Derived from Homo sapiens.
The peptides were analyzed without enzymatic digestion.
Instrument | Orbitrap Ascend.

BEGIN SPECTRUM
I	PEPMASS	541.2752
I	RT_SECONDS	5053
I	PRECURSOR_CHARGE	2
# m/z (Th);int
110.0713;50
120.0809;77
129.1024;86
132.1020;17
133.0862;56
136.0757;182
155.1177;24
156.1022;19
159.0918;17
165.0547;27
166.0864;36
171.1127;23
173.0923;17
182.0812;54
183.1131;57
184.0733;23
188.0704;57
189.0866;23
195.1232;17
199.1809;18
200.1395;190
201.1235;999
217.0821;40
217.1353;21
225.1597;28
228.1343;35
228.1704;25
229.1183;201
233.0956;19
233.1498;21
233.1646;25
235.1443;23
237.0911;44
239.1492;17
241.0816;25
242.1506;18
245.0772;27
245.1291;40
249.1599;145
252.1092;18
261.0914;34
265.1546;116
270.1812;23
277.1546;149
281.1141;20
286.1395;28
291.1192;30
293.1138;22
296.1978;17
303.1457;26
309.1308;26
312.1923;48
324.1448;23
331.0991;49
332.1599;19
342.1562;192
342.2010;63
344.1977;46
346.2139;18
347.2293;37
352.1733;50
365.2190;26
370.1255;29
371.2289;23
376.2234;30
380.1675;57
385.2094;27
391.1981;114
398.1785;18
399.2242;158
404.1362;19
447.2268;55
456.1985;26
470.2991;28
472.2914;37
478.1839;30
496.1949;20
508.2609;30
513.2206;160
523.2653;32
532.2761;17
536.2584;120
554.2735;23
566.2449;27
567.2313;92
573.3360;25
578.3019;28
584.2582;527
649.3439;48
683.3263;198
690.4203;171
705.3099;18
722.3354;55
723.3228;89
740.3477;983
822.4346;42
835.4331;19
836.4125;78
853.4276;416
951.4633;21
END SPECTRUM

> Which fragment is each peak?
* 342.1562 = y2
* 456.1985 = y3
* 513.2206 = y4
* 584.2582 = y5
* 683.3263 = y6
* 740.3477 = y7
* 853.4276 = y8
* 229.1183 = b2
* 342.2010 = b3
* 399.2242 = b4
* 324.1448 = y2-H2O
* 496.1949 = y4-NH3
* 567.2313 = y5-NH3
* 723.3228 = y7-NH3
* 836.4125 = y8-NH3
* 201.1235 = a2
* 371.2289 = a4
* 171.1127 = int(IG)
* 228.1343 = int(GVA)
* 252.1092 = int(NH)
* 270.1812 = int(IGV)
* 309.1308 = int(GNH)
* 380.1675 = int(AGNH)
* 110.0713 = immonium H
* 159.0918 = immonium W

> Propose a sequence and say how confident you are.
DIIGVAGNHW [0.99]

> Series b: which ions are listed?
b2, b3 and b4.

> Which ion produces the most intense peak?
That peak, m/z 201.1235, is a2: the first 2 residues (DI), charge 1+, minus CO.